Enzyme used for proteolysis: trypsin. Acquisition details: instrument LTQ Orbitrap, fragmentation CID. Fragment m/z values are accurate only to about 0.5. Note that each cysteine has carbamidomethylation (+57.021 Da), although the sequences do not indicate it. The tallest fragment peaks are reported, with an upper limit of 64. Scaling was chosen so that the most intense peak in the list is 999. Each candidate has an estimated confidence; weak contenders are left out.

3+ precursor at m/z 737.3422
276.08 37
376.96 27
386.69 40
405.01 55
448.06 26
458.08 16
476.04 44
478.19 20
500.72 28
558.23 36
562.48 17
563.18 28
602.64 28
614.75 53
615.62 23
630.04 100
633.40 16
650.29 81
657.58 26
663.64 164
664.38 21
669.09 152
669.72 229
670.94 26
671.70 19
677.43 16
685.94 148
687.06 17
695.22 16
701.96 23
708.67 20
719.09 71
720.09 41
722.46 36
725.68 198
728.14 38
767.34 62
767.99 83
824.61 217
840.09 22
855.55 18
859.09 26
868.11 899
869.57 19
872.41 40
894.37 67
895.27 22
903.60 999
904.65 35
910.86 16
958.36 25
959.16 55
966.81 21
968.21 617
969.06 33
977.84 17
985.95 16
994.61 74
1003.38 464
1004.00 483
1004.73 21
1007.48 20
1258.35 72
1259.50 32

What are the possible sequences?
* GFAEASNYAAIDNAPEERER [confident, 99%]

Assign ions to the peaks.
500.72 (y8(2+)); 558.23 (y9(2+)); 614.75 (y10(2+)); 650.29 (y11(2+)); 685.94 (y12(2+)); 767.34 (y13(2+)); 824.61 (y14(2+)); 868.11 (y15(2+)); 903.60 (y16(2+)); 968.21 (y17(2+)); 1003.38 (y18(2+)); 669.72 (y18(3+)); 276.08 (b3); 476.04 (b5); 563.18 (b6); 663.64 (y18-H2O(3+) or y18-NH3(3+))

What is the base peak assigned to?
That's y16(2+) at m/z 903.60, in other words the last 16 residues (ASNYAAIDNAPEERER), charge 2+.

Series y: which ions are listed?
y8, y9, y10, y11, y12, y13, y14, y15, y16, y17 and y18.

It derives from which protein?
Elongation factor Tu (tuf, A0A2T5IP87), residues 40 to 59.

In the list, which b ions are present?
b3, b5 and b6.